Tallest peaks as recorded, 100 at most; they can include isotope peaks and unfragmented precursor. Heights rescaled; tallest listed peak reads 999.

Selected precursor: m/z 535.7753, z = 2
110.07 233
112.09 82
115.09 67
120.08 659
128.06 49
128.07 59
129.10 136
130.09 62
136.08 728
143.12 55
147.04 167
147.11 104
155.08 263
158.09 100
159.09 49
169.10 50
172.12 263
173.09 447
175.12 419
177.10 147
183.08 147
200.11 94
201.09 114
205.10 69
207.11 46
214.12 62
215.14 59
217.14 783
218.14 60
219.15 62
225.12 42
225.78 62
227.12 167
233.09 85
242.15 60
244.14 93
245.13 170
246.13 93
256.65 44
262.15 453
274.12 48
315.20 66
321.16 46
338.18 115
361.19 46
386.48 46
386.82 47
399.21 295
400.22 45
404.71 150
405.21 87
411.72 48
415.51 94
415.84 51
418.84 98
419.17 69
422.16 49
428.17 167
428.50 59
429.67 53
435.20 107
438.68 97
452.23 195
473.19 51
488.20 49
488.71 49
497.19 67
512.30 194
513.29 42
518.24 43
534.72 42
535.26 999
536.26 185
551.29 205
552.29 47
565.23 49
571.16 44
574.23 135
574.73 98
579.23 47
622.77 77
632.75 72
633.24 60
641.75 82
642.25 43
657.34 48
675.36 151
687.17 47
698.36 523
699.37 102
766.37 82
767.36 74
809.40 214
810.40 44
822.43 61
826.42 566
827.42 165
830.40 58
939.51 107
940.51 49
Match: MLQFVNYR (0.99)
Mods: none
Formula: C49H75N13O12S
Error: -1.7 ppm
Cleavages seen: 7 of 7
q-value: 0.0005
Observed mass: 1069.536 Da
Order not fixed by the main ion series: none
Ions assigned:
217.14 → a2
136.08 → imm(Y)
120.08 → imm(F)
826.42 → y6
698.36 → y5
175.12 → y1
809.40 → y6-17
551.29 → y4
452.23 → y3
827.42 → y6 M+1
338.18 → y2
939.51 → y7
435.20 → y3-17
699.37 → y5 M+1
158.09 → y1-17
112.09 → imm(R-17)
218.14 → a2 M+1
940.51 → y7 M+1
552.29 → y4 M+1

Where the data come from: Taxon: Triticum aestivum. Recorded for this sample: material: protoplasts; genotype: transient expression of TaSGT1-GFP; treatment: bait TaSGT1-GFP; time: 16 h after transfection; extract: immunoprecipitation eluate. Cleaved with trypsin. MS/MS fragmentation: HCD.